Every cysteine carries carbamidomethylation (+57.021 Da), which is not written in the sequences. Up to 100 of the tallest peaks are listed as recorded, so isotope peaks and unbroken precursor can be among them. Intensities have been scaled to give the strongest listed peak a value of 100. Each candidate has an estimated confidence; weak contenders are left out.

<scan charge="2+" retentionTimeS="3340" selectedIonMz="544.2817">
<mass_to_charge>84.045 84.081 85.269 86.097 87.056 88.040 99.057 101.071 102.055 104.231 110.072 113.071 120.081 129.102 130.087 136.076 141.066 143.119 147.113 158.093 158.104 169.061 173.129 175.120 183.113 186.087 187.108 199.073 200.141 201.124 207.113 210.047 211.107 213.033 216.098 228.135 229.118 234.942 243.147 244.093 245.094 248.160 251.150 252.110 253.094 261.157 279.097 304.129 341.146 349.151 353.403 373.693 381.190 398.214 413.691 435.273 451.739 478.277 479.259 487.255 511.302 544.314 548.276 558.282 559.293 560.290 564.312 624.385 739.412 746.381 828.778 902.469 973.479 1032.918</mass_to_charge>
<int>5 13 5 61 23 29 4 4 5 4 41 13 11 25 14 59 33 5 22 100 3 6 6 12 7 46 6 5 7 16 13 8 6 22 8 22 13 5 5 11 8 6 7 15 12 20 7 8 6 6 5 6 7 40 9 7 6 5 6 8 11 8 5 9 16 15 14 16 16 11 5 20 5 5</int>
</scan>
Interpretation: NAYDLLHNK (confident, 99%)
Mods: none; Elemental formula: C48H74N14O15; Monoisotopic mass: 1086.5458 Da; Share of listed intensity explained: 63%; Backbone bonds with an ion: 8 of 8; Neutral mass: 1086.549 Da; Order not fixed by the main ion series: none
Fragment matches: 158.093 = a2, 86.097 = imm L/I, 136.076 = imm Y, 186.087 = b2, 110.072 = imm H, 398.214 = y3, 88.040 = imm D, 129.102 = y1-H2O, 87.056 = a1, 147.113 = y1, 902.469 = y7, 261.157 = y2, 201.124 = int(DL-CO), 624.385 = y5, 739.412 = y6, 252.110 = int(HN), 130.087 = y1-NH3, 229.118 = int(DL), 84.081 = imm K-NH3, 511.302 = y4, 487.255 = y8 2+, 279.097 = int(YD), 251.150 = int(LH), 381.190 = y3-NH3, 349.151 = b3, 479.259 = int(DLLH), 169.061 = b2-NH3, 451.739 = y7 2+, 243.147 = y2-H2O, 478.277 = int(LLHN)

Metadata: Species in the dataset: Caenorhabditis elegans and Homo sapiens. Proteolytic enzyme: trypsin. The measurements used Q Exactive HF as the mass spectrometer and HCD for fragmentation.